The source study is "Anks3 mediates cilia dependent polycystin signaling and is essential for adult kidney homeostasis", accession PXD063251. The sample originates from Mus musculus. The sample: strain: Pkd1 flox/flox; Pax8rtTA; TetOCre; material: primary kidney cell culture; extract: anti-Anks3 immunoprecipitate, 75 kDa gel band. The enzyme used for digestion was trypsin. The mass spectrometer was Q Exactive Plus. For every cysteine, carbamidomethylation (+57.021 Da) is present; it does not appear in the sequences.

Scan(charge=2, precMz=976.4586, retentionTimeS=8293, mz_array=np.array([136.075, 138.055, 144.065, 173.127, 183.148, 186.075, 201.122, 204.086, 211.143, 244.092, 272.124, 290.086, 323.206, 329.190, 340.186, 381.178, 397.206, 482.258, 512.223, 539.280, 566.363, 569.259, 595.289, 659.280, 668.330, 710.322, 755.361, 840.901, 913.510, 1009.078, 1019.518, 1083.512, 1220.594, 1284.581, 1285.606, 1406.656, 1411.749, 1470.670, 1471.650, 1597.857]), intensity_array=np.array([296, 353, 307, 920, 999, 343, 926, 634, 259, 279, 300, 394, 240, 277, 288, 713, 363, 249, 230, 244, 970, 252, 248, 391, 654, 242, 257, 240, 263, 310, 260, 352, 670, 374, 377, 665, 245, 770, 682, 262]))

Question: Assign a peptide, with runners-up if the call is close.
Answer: VGDPLGESGGPVLDFMSM(+15.99)K
P(correct): 0.95
Runners-up: nothing close

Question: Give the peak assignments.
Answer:
1470.670	y14
381.178	y3
1220.594	y12-CH4SO
1406.656	y14-CH4SO
668.330	b7
659.280	y5
1284.581	y12
397.206	int PLGE
1083.512	y9
272.124	b3
1019.518	y9-CH4SO
755.361	b8
482.258	b5
595.289	y5-CH4SO
539.280	b6
840.901	y16²⁺
512.223	y4

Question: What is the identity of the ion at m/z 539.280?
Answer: m/z 539.280 = b6; the first 6 residues (VGDPLG), charge 1+.

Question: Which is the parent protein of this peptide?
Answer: Bromodomain-containing protein 9 (Brd9, Q3UQU0), residues 474 to 492.